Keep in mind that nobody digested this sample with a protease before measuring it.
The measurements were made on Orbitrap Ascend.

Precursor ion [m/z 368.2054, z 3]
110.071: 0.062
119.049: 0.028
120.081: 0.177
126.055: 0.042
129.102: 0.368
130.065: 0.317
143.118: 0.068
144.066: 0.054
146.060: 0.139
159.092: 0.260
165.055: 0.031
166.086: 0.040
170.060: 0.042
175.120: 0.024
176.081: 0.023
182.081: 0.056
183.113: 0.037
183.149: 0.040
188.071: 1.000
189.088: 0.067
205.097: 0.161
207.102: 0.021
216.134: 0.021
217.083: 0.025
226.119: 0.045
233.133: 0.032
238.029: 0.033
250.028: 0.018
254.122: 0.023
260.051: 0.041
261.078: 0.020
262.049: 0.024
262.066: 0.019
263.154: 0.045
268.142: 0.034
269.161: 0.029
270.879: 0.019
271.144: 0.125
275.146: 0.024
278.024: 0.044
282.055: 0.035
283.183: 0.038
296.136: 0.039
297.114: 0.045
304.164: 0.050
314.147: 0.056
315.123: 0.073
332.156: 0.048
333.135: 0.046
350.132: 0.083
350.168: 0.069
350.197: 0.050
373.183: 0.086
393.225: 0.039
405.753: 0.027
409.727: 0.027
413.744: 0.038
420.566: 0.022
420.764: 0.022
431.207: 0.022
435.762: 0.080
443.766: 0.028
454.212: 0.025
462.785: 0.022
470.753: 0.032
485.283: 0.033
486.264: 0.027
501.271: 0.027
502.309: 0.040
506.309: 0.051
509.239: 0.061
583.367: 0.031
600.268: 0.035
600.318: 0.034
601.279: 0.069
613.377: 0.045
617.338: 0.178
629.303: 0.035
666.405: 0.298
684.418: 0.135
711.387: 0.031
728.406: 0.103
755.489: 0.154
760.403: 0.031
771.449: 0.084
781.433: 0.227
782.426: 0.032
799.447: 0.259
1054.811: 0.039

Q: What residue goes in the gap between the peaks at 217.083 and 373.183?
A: gap=156.100; residue=arginine (R); residue mass=156.101

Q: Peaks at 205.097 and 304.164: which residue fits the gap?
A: The gap comes to 99.067. The residue that fits is valine (V), residue mass 99.068.

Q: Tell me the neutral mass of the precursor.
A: The m/z less the proton mass (1.00728), all multiplied by 3, is 1101.594 Da.

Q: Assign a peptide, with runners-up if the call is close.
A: DTRLNKAVW
Certainty: 99%

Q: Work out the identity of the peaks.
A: 205.097 -> y1 +W, 304.164 -> y2 +V, 617.338 -> y5 +NKA, 443.766 -> y7++ +RL, 217.083 -> b2 +DT, 373.183 -> b3 +R, 486.264 -> b4 +L, 600.318 -> b5 +N, 728.406 -> b6 +K, 799.447 -> b7 +A, 485.283 -> y8-H2O++, 711.387 -> b6-NH3, 781.433 -> b7-H2O, 782.426 -> b7-NH3, 189.088 -> a2, 771.449 -> a7, 159.092 -> imm(W)

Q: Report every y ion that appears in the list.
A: y1, y2, y5 and y7.

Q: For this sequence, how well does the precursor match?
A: A theoretical m/z of 368.2050 puts the error at +1.2 ppm.

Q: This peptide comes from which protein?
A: Large ribosomal subunit protein eL31 (RPL31, P62899), residues 65 to 73.